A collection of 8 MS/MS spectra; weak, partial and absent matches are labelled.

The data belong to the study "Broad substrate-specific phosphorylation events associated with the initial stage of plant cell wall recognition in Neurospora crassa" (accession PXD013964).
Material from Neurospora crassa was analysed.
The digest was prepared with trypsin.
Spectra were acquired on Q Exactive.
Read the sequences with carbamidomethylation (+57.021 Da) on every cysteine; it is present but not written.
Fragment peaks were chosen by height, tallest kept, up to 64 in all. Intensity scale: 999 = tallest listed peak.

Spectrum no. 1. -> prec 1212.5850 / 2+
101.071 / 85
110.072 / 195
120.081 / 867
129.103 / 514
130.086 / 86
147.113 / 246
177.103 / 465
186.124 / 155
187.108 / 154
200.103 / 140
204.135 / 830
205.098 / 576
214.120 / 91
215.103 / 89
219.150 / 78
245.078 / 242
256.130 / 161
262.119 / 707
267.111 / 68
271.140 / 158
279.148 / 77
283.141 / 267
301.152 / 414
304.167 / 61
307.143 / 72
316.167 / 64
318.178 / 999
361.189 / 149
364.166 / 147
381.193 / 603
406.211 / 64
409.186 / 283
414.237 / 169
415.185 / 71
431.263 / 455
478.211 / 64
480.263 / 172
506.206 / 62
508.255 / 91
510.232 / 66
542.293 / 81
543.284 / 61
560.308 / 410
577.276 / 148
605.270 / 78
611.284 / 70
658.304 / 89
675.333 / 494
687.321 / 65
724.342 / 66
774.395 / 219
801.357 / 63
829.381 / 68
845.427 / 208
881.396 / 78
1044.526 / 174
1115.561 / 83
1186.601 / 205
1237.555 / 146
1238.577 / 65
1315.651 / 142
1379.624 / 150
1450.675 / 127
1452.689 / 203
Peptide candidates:
1. GFGFVNFTTHEAAAQAVDELNGK via the M+1 peak, 99%
Peak labels:
101.071 / 85 immonium Q
110.072 / 195 immonium H
120.081 / 867 immonium F
129.103 / 514 y1-H2O
130.086 / 86 y1-NH3
147.113 / 246 y1
177.103 / 465 a2
186.124 / 155 y2-H2O
187.108 / 154 y2-NH3
200.103 / 140 int. AQ
204.135 / 830 y2
205.098 / 576 b2
214.120 / 91 int. VN
215.103 / 89 int. VD
219.150 / 78 unassigned
245.078 / 242 int. DE
256.130 / 161 unassigned
262.119 / 707 b3
267.111 / 68 int. HE
271.140 / 158 int. AAQ
279.148 / 77 unassigned
283.141 / 267 unassigned
301.152 / 414 y3-NH3
304.167 / 61 int. GFV
307.143 / 72 unassigned
316.167 / 64 unassigned
318.178 / 999 y3
361.189 / 149 int. FVN
364.166 / 147 unassigned
381.193 / 603 a4
406.211 / 64 unassigned
409.186 / 283 b4
414.237 / 169 y4-NH3
415.185 / 71 int. AVDE
431.263 / 455 y4
478.211 / 64 unassigned
480.263 / 172 a5
506.206 / 62 unassigned
508.255 / 91 b5
510.232 / 66 unassigned
542.293 / 81 y5-H2O
543.284 / 61 y5-NH3
560.308 / 410 y5
577.276 / 148 unassigned
605.270 / 78 b6-NH3
611.284 / 70 unassigned
658.304 / 89 y6-NH3
675.333 / 494 y6
687.321 / 65 unassigned
724.342 / 66 unassigned
774.395 / 219 y7
801.357 / 63 unassigned
829.381 / 68 unassigned
845.427 / 208 y8
881.396 / 78 unassigned
1044.526 / 174 y10
1115.561 / 83 y11
1186.601 / 205 y12
1237.555 / 146 b11
1238.577 / 65 unassigned
1315.651 / 142 y13
1379.624 / 150 b13
1450.675 / 127 b14
1452.689 / 203 y14

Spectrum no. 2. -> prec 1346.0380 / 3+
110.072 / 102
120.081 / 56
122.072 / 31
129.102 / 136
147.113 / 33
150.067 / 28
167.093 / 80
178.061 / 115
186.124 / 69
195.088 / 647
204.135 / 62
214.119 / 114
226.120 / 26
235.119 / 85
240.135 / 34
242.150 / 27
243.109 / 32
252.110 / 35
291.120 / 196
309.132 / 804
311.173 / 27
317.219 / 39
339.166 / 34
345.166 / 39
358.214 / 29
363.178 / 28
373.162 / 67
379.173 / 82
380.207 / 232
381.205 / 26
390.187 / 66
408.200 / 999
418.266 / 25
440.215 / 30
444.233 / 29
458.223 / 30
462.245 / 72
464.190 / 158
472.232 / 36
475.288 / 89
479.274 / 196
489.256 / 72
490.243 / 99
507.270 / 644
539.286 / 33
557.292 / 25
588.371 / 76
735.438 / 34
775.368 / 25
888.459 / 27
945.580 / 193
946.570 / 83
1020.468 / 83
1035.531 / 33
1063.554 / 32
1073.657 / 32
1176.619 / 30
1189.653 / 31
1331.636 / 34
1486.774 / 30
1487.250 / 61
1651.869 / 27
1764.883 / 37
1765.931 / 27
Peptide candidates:
1. GHNVVPSSSVVPHNDPTLLFTNAGMN(+0.98)QFKPIFLGTIGK via the M+1 peak, 30%
2. GHNVVPSSSVVPHN(+0.98)DPTLLFTNAGMNQFKPIFLGTIGK via the M+1 peak, 20%
3. GHNVVPSSSVVPHNDPTLLFTNAGMNQFKPIFLGTIGK via the M+2 peak, 15%
4. GHNVVPSSSVVPHNDPTLLFTN(+0.98)AGMNQFKPIFLGTIGK via the M+1 peak, 15%
Either deamidation, or the instrument picked a heavier isotope.
Peak labels (first sequence):
110.072 / 102 immonium H
120.081 / 56 immonium F
122.072 / 31 unassigned
129.102 / 136 y1-H2O
147.113 / 33 y1
150.067 / 28 unassigned
167.093 / 80 a2
178.061 / 115 unassigned
186.124 / 69 y2-H2O
195.088 / 647 b2
204.135 / 62 y2
214.119 / 114 int. NV
226.120 / 26 unassigned
235.119 / 85 int. PH
240.135 / 34 unassigned
242.150 / 27 unassigned
243.109 / 32 int. NAG
252.110 / 35 int. HN
291.120 / 196 b3-H2O
309.132 / 804 b3
311.173 / 27 unassigned
317.219 / 39 y3
339.166 / 34 unassigned
345.166 / 39 unassigned
358.214 / 29 int. PIF
363.178 / 28 unassigned
373.162 / 67 unassigned
379.173 / 82 unassigned
380.207 / 232 a4
381.205 / 26 unassigned
390.187 / 66 b4-H2O
408.200 / 999 b4
418.266 / 25 y4
440.215 / 30 unassigned
444.233 / 29 unassigned
458.223 / 30 int. PSSSV
462.245 / 72 unassigned
464.190 / 158 int. PHND
472.232 / 36 unassigned
475.288 / 89 y5
479.274 / 196 a5
489.256 / 72 b5-H2O
490.243 / 99 b5-NH3
507.270 / 644 b5
539.286 / 33 unassigned
557.292 / 25 int. PSSSVV
588.371 / 76 y6
735.438 / 34 y7
775.368 / 25 unassigned
888.459 / 27 unassigned
945.580 / 193 y9
946.570 / 83 unassigned
1020.468 / 83 unassigned
1035.531 / 33 unassigned
1063.554 / 32 b11
1073.657 / 32 unassigned
1176.619 / 30 unassigned
1189.653 / 31 unassigned
1331.636 / 34 unassigned
1486.774 / 30 y27++
1487.250 / 61 unassigned
1651.869 / 27 y15
1764.883 / 37 unassigned
1765.931 / 27 unassigned

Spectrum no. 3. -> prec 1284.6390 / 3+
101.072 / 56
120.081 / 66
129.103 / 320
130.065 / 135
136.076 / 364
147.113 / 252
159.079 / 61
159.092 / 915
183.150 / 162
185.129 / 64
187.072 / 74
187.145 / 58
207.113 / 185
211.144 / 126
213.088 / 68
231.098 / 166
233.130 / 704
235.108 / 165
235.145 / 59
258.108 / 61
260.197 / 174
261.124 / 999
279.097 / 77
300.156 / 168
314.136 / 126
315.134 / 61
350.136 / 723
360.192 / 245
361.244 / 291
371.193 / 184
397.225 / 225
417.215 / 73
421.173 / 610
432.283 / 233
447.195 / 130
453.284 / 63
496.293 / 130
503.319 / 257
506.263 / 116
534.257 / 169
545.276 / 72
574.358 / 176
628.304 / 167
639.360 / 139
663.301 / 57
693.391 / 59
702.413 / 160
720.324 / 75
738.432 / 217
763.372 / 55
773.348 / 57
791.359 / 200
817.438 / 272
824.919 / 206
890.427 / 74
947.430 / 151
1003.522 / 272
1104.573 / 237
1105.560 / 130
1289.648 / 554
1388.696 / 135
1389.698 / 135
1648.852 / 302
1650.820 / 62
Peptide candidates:
1. AYDAIEGAVGGKPIWVTETGWPYVGQTWDQAAATIK via the M+2 peak, 99%
Peak labels:
101.072 / 56 immonium Q
120.081 / 66 unassigned
129.103 / 320 y1-H2O
130.065 / 135 unassigned
136.076 / 364 immonium Y
147.113 / 252 y1
159.079 / 61 unassigned
159.092 / 915 immonium W
183.150 / 162 int. PI-CO
185.129 / 64 int. AI
187.072 / 74 int. DA
187.145 / 58 unassigned
207.113 / 185 a2
211.144 / 126 int. PI
213.088 / 68 int. TE-H2O
231.098 / 166 int. TE
233.130 / 704 int. PY-CO
235.108 / 165 b2
235.145 / 59 unassigned
258.108 / 61 int. EGA
260.197 / 174 y2
261.124 / 999 int. PY
279.097 / 77 int. YD
300.156 / 168 int. DAI
314.136 / 126 unassigned
315.134 / 61 unassigned
350.136 / 723 b3
360.192 / 245 int. PYV
361.244 / 291 y3
371.193 / 184 int. AIEG
397.225 / 225 int. PIW
417.215 / 73 int. PYVG
421.173 / 610 b4
432.283 / 233 y4
447.195 / 130 unassigned
453.284 / 63 unassigned
496.293 / 130 int. PIWV
503.319 / 257 y5
506.263 / 116 a5
534.257 / 169 b5
545.276 / 72 int. PYVGQ
574.358 / 176 y6
628.304 / 167 unassigned
639.360 / 139 unassigned
663.301 / 57 b6
693.391 / 59 unassigned
702.413 / 160 y7
720.324 / 75 b7
738.432 / 217 unassigned
763.372 / 55 unassigned
773.348 / 57 b8-H2O
791.359 / 200 b8
817.438 / 272 y8
824.919 / 206 y15++
890.427 / 74 b9
947.430 / 151 unassigned
1003.522 / 272 y9
1104.573 / 237 y10
1105.560 / 130 unassigned
1289.648 / 554 y12
1388.696 / 135 unassigned
1389.698 / 135 unassigned
1648.852 / 302 y15
1650.820 / 62 unassigned

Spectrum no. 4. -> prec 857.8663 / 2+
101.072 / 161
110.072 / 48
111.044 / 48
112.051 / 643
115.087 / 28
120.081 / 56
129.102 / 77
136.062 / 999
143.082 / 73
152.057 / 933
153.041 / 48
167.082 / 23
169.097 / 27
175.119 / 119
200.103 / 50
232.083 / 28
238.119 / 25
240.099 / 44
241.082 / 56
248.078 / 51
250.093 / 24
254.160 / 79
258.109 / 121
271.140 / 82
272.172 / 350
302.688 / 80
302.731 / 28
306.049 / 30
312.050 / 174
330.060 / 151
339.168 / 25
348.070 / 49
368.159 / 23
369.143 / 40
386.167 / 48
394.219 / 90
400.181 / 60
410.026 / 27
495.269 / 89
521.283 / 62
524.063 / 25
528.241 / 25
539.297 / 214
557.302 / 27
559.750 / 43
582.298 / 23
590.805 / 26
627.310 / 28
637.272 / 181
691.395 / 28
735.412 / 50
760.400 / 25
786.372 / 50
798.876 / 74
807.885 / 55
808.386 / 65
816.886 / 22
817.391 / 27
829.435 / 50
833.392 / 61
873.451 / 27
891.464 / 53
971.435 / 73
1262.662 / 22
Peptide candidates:
1. AAQEQVS(+79.97)SPVPTS(+79.97)PR via the M+1 peak, 65%
2. AAQEQVSS(+79.97)PVPTS(+79.97)PR via the M+1 peak, 25%
Localization is not certain.
Peak labels (first sequence):
101.072 / 161 immonium Q
110.072 / 48 unassigned
111.044 / 48 unassigned
112.051 / 643 unassigned
115.087 / 28 a2
120.081 / 56 unassigned
129.102 / 77 unassigned
136.062 / 999 unassigned
143.082 / 73 b2
152.057 / 933 unassigned
153.041 / 48 unassigned
167.082 / 23 unassigned
169.097 / 27 unassigned
175.119 / 119 y1
200.103 / 50 unassigned
232.083 / 28 unassigned
238.119 / 25 unassigned
240.099 / 44 unassigned
241.082 / 56 unassigned
248.078 / 51 unassigned
250.093 / 24 unassigned
254.160 / 79 y2-H2O
258.109 / 121 unassigned
271.140 / 82 b3
272.172 / 350 y2
302.688 / 80 unassigned
302.731 / 28 unassigned
306.049 / 30 unassigned
312.050 / 174 unassigned
330.060 / 151 unassigned
339.168 / 25 unassigned
348.070 / 49 unassigned
368.159 / 23 int. QEQ-H2O
369.143 / 40 unassigned
386.167 / 48 int. QEQ
394.219 / 90 unassigned
400.181 / 60 b4
410.026 / 27 unassigned
495.269 / 89 unassigned
521.283 / 62 unassigned
524.063 / 25 unassigned
528.241 / 25 b5
539.297 / 214 y5-H3PO4
557.302 / 27 unassigned
559.750 / 43 unassigned
582.298 / 23 unassigned
590.805 / 26 unassigned
627.310 / 28 b6
637.272 / 181 y5
691.395 / 28 unassigned
735.412 / 50 y7-H3PO4
760.400 / 25 unassigned
786.372 / 50 unassigned
798.876 / 74 unassigned
807.885 / 55 unassigned
808.386 / 65 unassigned
816.886 / 22 unassigned
817.391 / 27 unassigned
829.435 / 50 unassigned
833.392 / 61 y7
873.451 / 27 unassigned
891.464 / 53 unassigned
971.435 / 73 unassigned
1262.662 / 22 unassigned

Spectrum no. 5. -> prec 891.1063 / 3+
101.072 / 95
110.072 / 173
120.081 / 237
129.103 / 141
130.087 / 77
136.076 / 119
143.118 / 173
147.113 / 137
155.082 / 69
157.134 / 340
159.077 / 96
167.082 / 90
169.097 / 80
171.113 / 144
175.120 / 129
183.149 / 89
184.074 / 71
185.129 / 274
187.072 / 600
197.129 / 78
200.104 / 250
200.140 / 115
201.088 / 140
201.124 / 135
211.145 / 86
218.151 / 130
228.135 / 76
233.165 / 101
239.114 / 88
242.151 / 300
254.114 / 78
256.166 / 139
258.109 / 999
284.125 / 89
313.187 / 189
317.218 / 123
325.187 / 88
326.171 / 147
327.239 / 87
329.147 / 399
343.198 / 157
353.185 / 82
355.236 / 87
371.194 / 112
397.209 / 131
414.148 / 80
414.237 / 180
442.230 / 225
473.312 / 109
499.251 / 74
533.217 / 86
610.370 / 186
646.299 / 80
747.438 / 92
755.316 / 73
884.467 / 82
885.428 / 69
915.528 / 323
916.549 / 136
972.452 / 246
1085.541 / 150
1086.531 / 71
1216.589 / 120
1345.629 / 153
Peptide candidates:
1. GEAIAIGIAQMNGVEMLSCDHGVVAK via the M+1 peak, 65%
2. GEAIAIGIAQMN(+0.98)GVEMLSCDHGVVAK, 30%
Either deamidation, or the instrument picked a heavier isotope.
Peak labels (first sequence):
101.072 / 95 immonium Q
110.072 / 173 immonium H
120.081 / 237 unassigned
129.103 / 141 y1-H2O
130.087 / 77 y1-NH3
136.076 / 119 unassigned
143.118 / 173 unassigned
147.113 / 137 y1
155.082 / 69 unassigned
157.134 / 340 unassigned
159.077 / 96 a2
167.082 / 90 unassigned
169.097 / 80 unassigned
171.113 / 144 unassigned
175.120 / 129 unassigned
183.149 / 89 unassigned
184.074 / 71 unassigned
185.129 / 274 unassigned
187.072 / 600 b2
197.129 / 78 unassigned
200.104 / 250 unassigned
200.140 / 115 y2-H2O
201.088 / 140 unassigned
201.124 / 135 y2-NH3
211.145 / 86 unassigned
218.151 / 130 y2
228.135 / 76 unassigned
233.165 / 101 unassigned
239.114 / 88 unassigned
242.151 / 300 int. AIG
254.114 / 78 unassigned
256.166 / 139 int. AIA
258.109 / 999 b3
284.125 / 89 unassigned
313.187 / 189 int. IAQ
317.218 / 123 y3
325.187 / 88 unassigned
326.171 / 147 unassigned
327.239 / 87 unassigned
329.147 / 399 unassigned
343.198 / 157 a4
353.185 / 82 b4-H2O
355.236 / 87 int. IAIG
371.194 / 112 b4
397.209 / 131 unassigned
414.148 / 80 unassigned
414.237 / 180 a5
442.230 / 225 b5
473.312 / 109 y5
499.251 / 74 unassigned
533.217 / 86 unassigned
610.370 / 186 y6
646.299 / 80 unassigned
747.438 / 92 unassigned
755.316 / 73 unassigned
884.467 / 82 unassigned
885.428 / 69 y8
915.528 / 323 unassigned
916.549 / 136 unassigned
972.452 / 246 y9
1085.541 / 150 y10
1086.531 / 71 unassigned
1216.589 / 120 y11
1345.629 / 153 y12

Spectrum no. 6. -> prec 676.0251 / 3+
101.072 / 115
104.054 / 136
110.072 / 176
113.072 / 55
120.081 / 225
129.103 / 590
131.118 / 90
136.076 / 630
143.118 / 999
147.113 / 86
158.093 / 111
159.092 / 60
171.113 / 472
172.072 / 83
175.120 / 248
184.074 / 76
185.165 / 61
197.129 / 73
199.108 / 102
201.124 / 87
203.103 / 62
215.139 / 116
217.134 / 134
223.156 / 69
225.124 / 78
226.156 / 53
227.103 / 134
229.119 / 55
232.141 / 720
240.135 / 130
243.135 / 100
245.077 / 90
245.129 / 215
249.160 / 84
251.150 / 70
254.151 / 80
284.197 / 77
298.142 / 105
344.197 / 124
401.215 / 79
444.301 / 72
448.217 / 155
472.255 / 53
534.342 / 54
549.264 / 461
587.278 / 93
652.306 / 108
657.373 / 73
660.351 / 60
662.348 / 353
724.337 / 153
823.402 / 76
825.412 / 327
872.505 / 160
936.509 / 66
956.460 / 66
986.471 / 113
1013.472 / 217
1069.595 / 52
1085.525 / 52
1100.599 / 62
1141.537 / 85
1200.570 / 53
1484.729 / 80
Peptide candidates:
1. AVLEKPFVQGMYLTTDGR via the M+1 peak, 99%
Peak labels:
101.072 / 115 immonium Q
104.054 / 136 immonium M
110.072 / 176 unassigned
113.072 / 55 unassigned
120.081 / 225 immonium F
129.103 / 590 unassigned
131.118 / 90 unassigned
136.076 / 630 immonium Y
143.118 / 999 a2
147.113 / 86 unassigned
158.093 / 111 y1-NH3
159.092 / 60 unassigned
171.113 / 472 b2
172.072 / 83 unassigned
175.120 / 248 y1
184.074 / 76 unassigned
185.165 / 61 unassigned
197.129 / 73 int. LT-H2O
199.108 / 102 unassigned
201.124 / 87 unassigned
203.103 / 62 int. TT
215.139 / 116 int. LT
217.134 / 134 int. PF-CO
223.156 / 69 unassigned
225.124 / 78 int. LE-H2O
226.156 / 53 int. KP
227.103 / 134 unassigned
229.119 / 55 unassigned
232.141 / 720 y2
240.135 / 130 unassigned
243.135 / 100 int. LE
245.077 / 90 unassigned
245.129 / 215 int. PF
249.160 / 84 unassigned
251.150 / 70 unassigned
254.151 / 80 unassigned
284.197 / 77 b3
298.142 / 105 unassigned
344.197 / 124 int. PFV
401.215 / 79 unassigned
444.301 / 72 unassigned
448.217 / 155 y4
472.255 / 53 int. PFVQ
534.342 / 54 unassigned
549.264 / 461 y5
587.278 / 93 unassigned
652.306 / 108 unassigned
657.373 / 73 unassigned
660.351 / 60 unassigned
662.348 / 353 y6
724.337 / 153 unassigned
823.402 / 76 unassigned
825.412 / 327 y7
872.505 / 160 unassigned
936.509 / 66 unassigned
956.460 / 66 y8
986.471 / 113 unassigned
1013.472 / 217 y9
1069.595 / 52 b10
1085.525 / 52 unassigned
1100.599 / 62 unassigned
1141.537 / 85 y10
1200.570 / 53 unassigned
1484.729 / 80 y13

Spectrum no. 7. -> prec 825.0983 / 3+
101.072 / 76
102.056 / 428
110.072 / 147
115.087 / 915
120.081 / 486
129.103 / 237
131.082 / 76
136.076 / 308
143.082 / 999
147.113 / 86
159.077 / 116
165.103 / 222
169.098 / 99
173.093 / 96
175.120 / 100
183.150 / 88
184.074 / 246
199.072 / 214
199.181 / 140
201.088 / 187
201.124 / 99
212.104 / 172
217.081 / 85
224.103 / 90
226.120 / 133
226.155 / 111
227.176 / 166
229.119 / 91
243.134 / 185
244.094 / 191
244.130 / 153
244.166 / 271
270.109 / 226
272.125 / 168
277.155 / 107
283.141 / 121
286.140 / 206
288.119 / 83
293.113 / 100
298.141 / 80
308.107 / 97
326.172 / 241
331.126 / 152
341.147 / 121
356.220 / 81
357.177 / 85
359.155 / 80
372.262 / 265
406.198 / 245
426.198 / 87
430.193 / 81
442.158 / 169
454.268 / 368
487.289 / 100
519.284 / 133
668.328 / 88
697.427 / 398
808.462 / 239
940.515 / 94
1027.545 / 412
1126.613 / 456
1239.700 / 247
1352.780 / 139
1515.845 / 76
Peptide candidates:
1. AAESAGDLLEYLIVSDQPLDKPK via the M+1 peak, 99%
Peak labels:
101.072 / 76 immonium Q
102.056 / 428 immonium E
110.072 / 147 unassigned
115.087 / 915 a2
120.081 / 486 unassigned
129.103 / 237 y1-H2O
131.082 / 76 int. SA-CO
136.076 / 308 immonium Y
143.082 / 999 b2
147.113 / 86 y1
159.077 / 116 int. SA
165.103 / 222 unassigned
169.098 / 99 unassigned
173.093 / 96 int. AE-CO
175.120 / 100 unassigned
183.150 / 88 unassigned
184.074 / 246 unassigned
199.072 / 214 int. ES-H2O
199.181 / 140 int. LL-CO
201.088 / 187 int. AE
201.124 / 99 int. DL-CO
212.104 / 172 unassigned
217.081 / 85 int. ES
224.103 / 90 unassigned
226.120 / 133 int. QP
226.155 / 111 y2-H2O
227.176 / 166 int. LL
229.119 / 91 int. DL
243.134 / 185 int. LE
244.094 / 191 int. DQ
244.130 / 153 a3
244.166 / 271 y2
270.109 / 226 int. AES-H2O
272.125 / 168 b3
277.155 / 107 int. YL
283.141 / 121 unassigned
286.140 / 206 int. GDL
288.119 / 83 int. AES
293.113 / 100 int. EY
298.141 / 80 unassigned
308.107 / 97 unassigned
326.172 / 241 int. PLD
331.126 / 152 int. SDQ
341.147 / 121 b4-H2O
356.220 / 81 int. LLE
357.177 / 85 int. AGDL
359.155 / 80 b4
372.262 / 265 y3
406.198 / 245 int. LEY
426.198 / 87 unassigned
430.193 / 81 b5
442.158 / 169 unassigned
454.268 / 368 int. PLDK
487.289 / 100 y4
519.284 / 133 int. LLEY
668.328 / 88 unassigned
697.427 / 398 y6
808.462 / 239 y7-NH3
940.515 / 94 y8
1027.545 / 412 y9
1126.613 / 456 y10
1239.700 / 247 y11
1352.780 / 139 y12
1515.845 / 76 y13

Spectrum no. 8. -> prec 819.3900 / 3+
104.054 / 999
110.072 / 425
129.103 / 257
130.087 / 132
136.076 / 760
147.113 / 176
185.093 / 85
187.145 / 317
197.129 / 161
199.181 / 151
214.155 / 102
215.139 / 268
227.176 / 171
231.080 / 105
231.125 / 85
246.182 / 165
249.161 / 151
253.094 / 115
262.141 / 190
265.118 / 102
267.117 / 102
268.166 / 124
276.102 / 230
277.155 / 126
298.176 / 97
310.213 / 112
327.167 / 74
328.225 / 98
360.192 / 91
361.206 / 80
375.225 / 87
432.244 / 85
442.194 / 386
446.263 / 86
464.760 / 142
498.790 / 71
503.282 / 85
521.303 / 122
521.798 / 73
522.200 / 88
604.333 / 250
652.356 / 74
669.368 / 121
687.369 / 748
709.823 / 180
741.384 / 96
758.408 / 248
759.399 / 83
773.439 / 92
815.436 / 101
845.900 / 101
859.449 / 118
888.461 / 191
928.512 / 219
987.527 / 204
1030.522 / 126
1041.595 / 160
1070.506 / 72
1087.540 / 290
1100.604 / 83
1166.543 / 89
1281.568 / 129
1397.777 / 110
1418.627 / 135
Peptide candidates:
1. SGMYTILATVHDYDFHGTALDK via the M+1 peak, 99%
Peak labels:
104.054 / 999 immonium M
110.072 / 425 immonium H
129.103 / 257 y1-H2O
130.087 / 132 y1-NH3
136.076 / 760 immonium Y
147.113 / 176 y1
185.093 / 85 unassigned
187.145 / 317 unassigned
197.129 / 161 unassigned
199.181 / 151 unassigned
214.155 / 102 unassigned
215.139 / 268 unassigned
227.176 / 171 unassigned
231.080 / 105 unassigned
231.125 / 85 unassigned
246.182 / 165 unassigned
249.161 / 151 unassigned
253.094 / 115 unassigned
262.141 / 190 y2
265.118 / 102 unassigned
267.117 / 102 unassigned
268.166 / 124 unassigned
276.102 / 230 b3
277.155 / 126 unassigned
298.176 / 97 unassigned
310.213 / 112 int. TIL-H2O
327.167 / 74 unassigned
328.225 / 98 int. TIL
360.192 / 91 unassigned
361.206 / 80 unassigned
375.225 / 87 y3
432.244 / 85 unassigned
442.194 / 386 unassigned
446.263 / 86 y4
464.760 / 142 unassigned
498.790 / 71 unassigned
503.282 / 85 unassigned
521.303 / 122 unassigned
521.798 / 73 unassigned
522.200 / 88 b5-H2O
604.333 / 250 y6
652.356 / 74 unassigned
669.368 / 121 unassigned
687.369 / 748 unassigned
709.823 / 180 y12++
741.384 / 96 y7
758.408 / 248 unassigned
759.399 / 83 unassigned
773.439 / 92 unassigned
815.436 / 101 unassigned
845.900 / 101 unassigned
859.449 / 118 unassigned
888.461 / 191 y8
928.512 / 219 unassigned
987.527 / 204 unassigned
1030.522 / 126 unassigned
1041.595 / 160 unassigned
1070.506 / 72 unassigned
1087.540 / 290 unassigned
1100.604 / 83 unassigned
1166.543 / 89 y10
1281.568 / 129 y11
1397.777 / 110 unassigned
1418.627 / 135 y12